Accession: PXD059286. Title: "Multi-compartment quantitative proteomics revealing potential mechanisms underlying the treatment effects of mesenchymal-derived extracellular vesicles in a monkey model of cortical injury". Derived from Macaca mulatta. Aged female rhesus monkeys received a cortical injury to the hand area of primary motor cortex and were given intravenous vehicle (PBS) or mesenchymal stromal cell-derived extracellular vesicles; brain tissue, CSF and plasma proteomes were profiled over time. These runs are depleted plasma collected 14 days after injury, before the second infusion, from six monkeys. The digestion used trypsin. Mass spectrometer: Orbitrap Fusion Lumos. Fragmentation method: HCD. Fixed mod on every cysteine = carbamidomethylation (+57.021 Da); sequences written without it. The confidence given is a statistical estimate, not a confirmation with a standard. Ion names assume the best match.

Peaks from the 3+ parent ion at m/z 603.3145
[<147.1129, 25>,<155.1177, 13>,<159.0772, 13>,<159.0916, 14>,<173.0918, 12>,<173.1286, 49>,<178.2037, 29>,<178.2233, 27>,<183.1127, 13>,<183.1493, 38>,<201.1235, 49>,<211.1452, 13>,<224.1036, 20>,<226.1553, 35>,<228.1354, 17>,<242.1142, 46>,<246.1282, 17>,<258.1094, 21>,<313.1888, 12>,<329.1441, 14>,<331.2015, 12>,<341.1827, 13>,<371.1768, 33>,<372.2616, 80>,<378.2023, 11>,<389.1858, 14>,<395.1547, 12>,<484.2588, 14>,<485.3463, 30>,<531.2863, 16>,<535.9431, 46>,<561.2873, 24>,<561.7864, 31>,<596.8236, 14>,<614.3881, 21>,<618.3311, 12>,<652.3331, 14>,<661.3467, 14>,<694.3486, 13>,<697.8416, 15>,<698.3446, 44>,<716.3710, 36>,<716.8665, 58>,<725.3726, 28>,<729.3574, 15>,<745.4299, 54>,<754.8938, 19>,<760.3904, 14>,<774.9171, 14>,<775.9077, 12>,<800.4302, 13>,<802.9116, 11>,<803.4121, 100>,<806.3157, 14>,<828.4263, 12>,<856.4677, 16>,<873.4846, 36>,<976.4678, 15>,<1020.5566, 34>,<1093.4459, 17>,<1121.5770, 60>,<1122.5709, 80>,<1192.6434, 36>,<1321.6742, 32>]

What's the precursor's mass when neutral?
It is 1806.922 Da, since (m/z − 1.00728) × 3 gives that value.

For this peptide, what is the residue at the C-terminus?
Lysine, written K.

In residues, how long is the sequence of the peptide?
Number of residues: 16.

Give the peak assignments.
147.1129 = y1 +K; 372.2616 = y3 +PK; 485.3463 = y4 +L; 614.3881 = y5 +E; 745.4299 = y6 +M; 873.4846 = y7 +Q; 1020.5566 = y8 +F; 1192.6434 = y10 +AT; 596.8236 = y10(2+); 1321.6742 = y11 +E; 661.3467 = y11(2+); 725.3726 = y12(2+) +Q; 774.9171 = y13(2+) +V; 159.0772 = b2 +AS; 856.4677 = y7-17; 716.3710 = y12-18(2+); 716.8665 = y12-17(2+); 242.1142 = b3-18; 341.1827 = b4-18; 329.1441 = int. QEA

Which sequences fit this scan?
ASTVQEATFQMELPKK
Confidence: confident

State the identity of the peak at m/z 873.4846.
mz=873.4846; ion=y7; description=the last 7 residues (QMELPKK), charge 1+

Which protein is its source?
Inter-alpha-trypsin inhibitor heavy chain 4 (ITIH4, F7GAG4), residues 61 to 76 (shared; other genes: 1).

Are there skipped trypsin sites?
Number missed: 1, directly after K15.